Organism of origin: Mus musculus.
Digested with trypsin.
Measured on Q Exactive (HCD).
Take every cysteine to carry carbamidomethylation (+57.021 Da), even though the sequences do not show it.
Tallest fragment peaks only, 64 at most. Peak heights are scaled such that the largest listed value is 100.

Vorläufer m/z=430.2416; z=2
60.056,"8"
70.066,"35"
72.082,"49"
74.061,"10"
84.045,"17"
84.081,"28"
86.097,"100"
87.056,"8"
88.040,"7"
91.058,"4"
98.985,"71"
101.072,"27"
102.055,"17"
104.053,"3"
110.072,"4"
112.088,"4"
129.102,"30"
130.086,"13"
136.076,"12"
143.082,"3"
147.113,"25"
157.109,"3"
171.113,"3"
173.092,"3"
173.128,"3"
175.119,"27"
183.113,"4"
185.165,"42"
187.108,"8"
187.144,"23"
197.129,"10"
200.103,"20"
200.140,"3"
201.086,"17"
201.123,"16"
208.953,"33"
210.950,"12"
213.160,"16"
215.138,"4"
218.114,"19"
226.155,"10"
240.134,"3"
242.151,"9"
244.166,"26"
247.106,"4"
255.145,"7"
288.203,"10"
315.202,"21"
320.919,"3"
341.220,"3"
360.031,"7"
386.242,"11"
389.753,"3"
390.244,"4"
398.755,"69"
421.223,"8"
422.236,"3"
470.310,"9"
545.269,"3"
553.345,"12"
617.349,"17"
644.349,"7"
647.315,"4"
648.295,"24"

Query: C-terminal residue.
Lysine (K).

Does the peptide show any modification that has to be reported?
No, there is none to report.

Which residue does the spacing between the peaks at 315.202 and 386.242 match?
The difference is 71.040, which corresponds to alanine (A), residue mass 71.037.

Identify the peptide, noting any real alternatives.
VLCTAPAK, 90%

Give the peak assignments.
70.066 [immonium P]; 72.082 [immonium V]; 74.061 [immonium T]; 84.081 [immonium K-NH3]; 86.097 [immonium L/I]; 129.102 [y(1)-H2O]; 130.086 [y(1)-NH3]; 147.113 [y(1)]; 185.165 [a(2)]; 200.140 [y(2)-H2O]; 201.123 [y(2)-NH3]; 213.160 [b(2)]; 240.134 [int APA]; 315.202 [y(3)]; 386.242 [y(4)]; 545.269 [b(5)]; 647.315 [y(6)]

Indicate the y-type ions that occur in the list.
y1, y3, y4 and y6.

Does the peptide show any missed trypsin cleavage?
Missed sites: 0.